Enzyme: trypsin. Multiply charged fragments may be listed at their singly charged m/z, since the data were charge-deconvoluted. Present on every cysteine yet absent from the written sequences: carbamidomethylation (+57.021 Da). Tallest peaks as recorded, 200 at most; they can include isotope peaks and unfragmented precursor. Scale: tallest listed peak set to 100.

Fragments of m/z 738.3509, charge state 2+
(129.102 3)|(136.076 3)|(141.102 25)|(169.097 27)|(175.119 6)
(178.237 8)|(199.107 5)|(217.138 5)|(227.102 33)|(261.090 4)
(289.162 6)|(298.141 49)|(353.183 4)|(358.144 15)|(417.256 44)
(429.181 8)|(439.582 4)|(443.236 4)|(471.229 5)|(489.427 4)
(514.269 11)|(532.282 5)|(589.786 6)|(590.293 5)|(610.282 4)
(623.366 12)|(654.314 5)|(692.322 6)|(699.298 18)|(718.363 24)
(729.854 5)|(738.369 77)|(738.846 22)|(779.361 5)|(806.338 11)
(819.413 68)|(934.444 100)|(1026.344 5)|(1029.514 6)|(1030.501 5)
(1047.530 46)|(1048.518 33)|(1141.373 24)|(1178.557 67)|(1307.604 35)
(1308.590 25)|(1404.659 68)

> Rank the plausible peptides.
APEMLDTWDNRK
Estimated confidence: 99%

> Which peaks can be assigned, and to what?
{"129.102": "y1-H2O", "141.102": "a2", "169.097": "b2", "199.107": "int(PE-CO)", "227.102": "int(PE)", "261.090": "int(EM)", "298.141": "b3", "358.144": "int(PEM)", "417.256": "y3", "429.181": "b4", "471.229": "int(PEML)", "514.269": "y4-H2O", "532.282": "y4", "589.786": "y9++", "590.293": "y9++ M+1", "654.314": "y10++", "718.363": "y5", "819.413": "y6", "934.444": "y7", "1029.514": "y8-H2O", "1030.501": "y8-NH3", "1047.530": "y8", "1178.557": "y9", "1307.604": "y10", "1404.659": "y11"}

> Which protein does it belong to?
Cyclin-G-associated kinase (LOC118262157, A0A9R0E2S4, Spodoptera frugiperda), residues 223 to 234; the same sequence is also encoded elsewhere (other genes: 2).